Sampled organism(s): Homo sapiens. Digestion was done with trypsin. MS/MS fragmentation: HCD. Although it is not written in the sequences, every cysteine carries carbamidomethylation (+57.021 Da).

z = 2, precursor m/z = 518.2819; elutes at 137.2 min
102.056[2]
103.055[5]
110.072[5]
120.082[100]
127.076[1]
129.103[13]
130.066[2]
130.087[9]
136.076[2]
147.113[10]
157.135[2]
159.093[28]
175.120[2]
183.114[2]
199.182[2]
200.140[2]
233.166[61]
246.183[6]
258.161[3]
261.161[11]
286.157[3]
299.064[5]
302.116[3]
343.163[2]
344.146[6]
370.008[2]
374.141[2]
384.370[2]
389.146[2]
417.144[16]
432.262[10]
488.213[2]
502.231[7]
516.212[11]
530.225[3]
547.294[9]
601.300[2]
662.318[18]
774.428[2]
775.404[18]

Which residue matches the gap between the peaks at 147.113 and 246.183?
The step is 99.070; valine (V) has residue mass 99.068 and matches it.

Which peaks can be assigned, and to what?
147.113,y1
246.183,y2
432.262,y3
547.294,y4
662.318,y5
775.404,y6
261.161,b2
129.103,y1-H2O
130.087,y1-NH3
233.166,a2
258.161,int(WV-CO)
286.157,int(WV)
302.116,int(DW)
344.146,int(IN[Deamidated]D)
417.144,int(N[Deamidated]DW)
516.212,int(N[Deamidated]DWV)
530.225,int(IN[Deamidated]DW)
120.082,imm. F
159.093,imm. W

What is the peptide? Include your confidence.
#1 FIIN[Deamidated]DWVK: confident, 99%

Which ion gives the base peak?
The peak at m/z 120.082 is imm. F: the immonium ion of phenylalanine.

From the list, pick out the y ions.
y1, y2, y3, y4, y5 and y6.

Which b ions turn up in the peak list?
b2.